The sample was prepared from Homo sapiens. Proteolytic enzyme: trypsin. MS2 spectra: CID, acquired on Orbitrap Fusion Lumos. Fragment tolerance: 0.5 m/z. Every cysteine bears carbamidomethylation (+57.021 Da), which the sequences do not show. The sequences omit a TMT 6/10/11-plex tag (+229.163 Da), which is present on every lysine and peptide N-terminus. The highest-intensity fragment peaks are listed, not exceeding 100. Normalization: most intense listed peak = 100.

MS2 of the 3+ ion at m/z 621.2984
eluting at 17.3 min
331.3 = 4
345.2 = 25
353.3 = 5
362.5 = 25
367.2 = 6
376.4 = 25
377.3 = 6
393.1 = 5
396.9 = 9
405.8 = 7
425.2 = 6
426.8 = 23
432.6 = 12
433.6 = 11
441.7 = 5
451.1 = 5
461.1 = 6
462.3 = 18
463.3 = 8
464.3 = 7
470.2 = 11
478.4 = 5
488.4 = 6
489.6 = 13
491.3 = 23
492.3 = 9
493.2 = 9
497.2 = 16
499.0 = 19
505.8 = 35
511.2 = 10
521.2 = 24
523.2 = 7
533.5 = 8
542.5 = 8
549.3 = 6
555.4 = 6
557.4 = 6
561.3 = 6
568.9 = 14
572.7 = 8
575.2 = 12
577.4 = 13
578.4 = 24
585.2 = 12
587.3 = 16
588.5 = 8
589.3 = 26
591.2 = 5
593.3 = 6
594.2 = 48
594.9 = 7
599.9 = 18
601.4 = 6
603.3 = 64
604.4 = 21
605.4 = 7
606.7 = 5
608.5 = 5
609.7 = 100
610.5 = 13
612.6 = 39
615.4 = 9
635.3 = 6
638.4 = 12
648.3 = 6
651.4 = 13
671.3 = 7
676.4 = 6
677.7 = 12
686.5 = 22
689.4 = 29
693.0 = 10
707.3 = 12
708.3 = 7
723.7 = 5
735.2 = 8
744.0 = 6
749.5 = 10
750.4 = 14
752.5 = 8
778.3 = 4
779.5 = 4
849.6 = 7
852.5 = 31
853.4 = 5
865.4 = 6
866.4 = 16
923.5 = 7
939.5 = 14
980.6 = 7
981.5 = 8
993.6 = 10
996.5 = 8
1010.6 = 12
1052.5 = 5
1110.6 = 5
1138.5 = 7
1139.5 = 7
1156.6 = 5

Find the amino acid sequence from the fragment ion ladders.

The precursor, m/z 621.2984 with charge state 3+, has neutral mass 1860.873 Da.

y-ion series, C-terminus onward, starting at 19.018 (water plus a proton):
y1 376.4: +357.4 = K(+229.16)
y2 491.3: +114.9 = D
y3 638.4: +147.1 = tentatively F, or M(+15.99)
y4 752.5: +114.1 = N
y5 866.4: +113.9 = N
y6 923.5: +57.1 = G
y7 1010.6: +87.1 = S
Gap between the last y ion and the whole peptide (MH+): 851.3 = a gap (residues unknown)

b ladder, read from the N-terminal end, beginning with a proton (1.007):
b 521.2: +520.2 = possibly C(+57.02) + M, or Q + Y, after taking off the terminal +229.16 (order not shown)
b 689.4: +168.2 = possibly A + P (order not shown)
b 852.5: +163.1 = Y
b 939.5: +87.0 = S
b 996.5: +57.0 = G
b 1110.6: +114.1 = N

Partial sequence: [520.2][168.2]YSGNN[147.1]DK.

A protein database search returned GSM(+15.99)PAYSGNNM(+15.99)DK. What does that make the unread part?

The gap of 520.2 is (+229.16)-GSM(+15.99), calculated 520.252.
The gap of 168.2 is PA, calculated 168.090.
The gap of 147.1 is M(+15.99), calculated 147.035.
Whole peptide: calculated 1860.875 Da, measured 1860.873.

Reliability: 0.99
Fragment ions: 612.6: b10++; 505.8: y7++; 852.5: b6+; 689.4: b5+; 376.4: y1+; 521.2: b3+; 426.8: b6++; 491.3: y2+; 686.5: b11++; 499.0: b8++; 462.3: y6++; 866.4: y5+; 587.3: y8++; 939.5: b7+; 638.4: y3+; 1010.6: y7+; 470.2: b7++; 615.4: precursor-H2O+++; 492.3: y2+ 13C; 752.5: y4+; 996.5: b8+; 923.5: y6+; 377.3: y1+ 13C; 853.4: b6+ 13C; 1110.6: b9+